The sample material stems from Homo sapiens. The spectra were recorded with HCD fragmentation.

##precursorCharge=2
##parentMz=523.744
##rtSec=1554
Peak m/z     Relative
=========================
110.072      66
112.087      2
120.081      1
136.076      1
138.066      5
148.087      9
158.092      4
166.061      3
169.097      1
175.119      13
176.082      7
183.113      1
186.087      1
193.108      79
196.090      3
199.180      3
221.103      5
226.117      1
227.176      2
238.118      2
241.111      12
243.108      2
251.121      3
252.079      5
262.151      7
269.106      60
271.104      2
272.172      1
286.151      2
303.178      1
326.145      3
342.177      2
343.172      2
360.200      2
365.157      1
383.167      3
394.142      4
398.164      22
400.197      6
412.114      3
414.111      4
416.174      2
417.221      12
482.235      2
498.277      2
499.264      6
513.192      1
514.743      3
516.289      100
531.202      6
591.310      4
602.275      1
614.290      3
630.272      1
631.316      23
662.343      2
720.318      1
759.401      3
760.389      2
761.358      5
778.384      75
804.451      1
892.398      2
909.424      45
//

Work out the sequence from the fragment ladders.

For precursor m/z 523.744 and charge 2+: neutral mass 1045.473 Da.

y-ion ladder, read starting at the C-terminus, from H2O plus a proton (19.018):
y1 175.119: +156.101 = R
y2 303.178: +128.059 = Q
y3 360.200: +57.022 = G
y4 417.221: +57.021 = G
y5 516.289: +99.068 = V
y6 631.316: +115.027 = D
y7 778.384: +147.068 = F
y8 909.424: +131.040 = M
Last y ion to MH+: 137.06 = H

Beginning at a proton (1.007), read the b ions from the N-terminus:
b2 269.106: +268.099 = a gap, perhaps H + M
b3 416.174: +147.068 = F
b4 531.202: +115.028 = D
b5 630.272: +99.070 = V

The peptide HMFDVGGQR is the match, with a theoretical mass of 1045.476 Da.

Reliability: very high
Fragment ions:
y5 516.289
y7 778.384
imm. H 110.072
b2 269.106
y8 909.424
y6 631.316
b3-H2O 398.164
y1 175.119
y4 417.221
a2 241.111
y4-NH3 400.197
b4 531.202
y5-NH3 499.264
y7-NH3 761.358
y1-NH3 158.092
int. MFD 394.142
parent-H2O++ 514.743
y6-NH3 614.290
y2-NH3 286.151
y3-NH3 343.172
y8-NH3 892.398
int. VGGQ 342.177
int. GGQ 243.108
b3 416.174
y3 360.200
imm. R-NH3 112.087
imm. F 120.081
b4-H2O 513.192
int. GQ 186.087
b5 630.272
y2 303.178
a5 602.275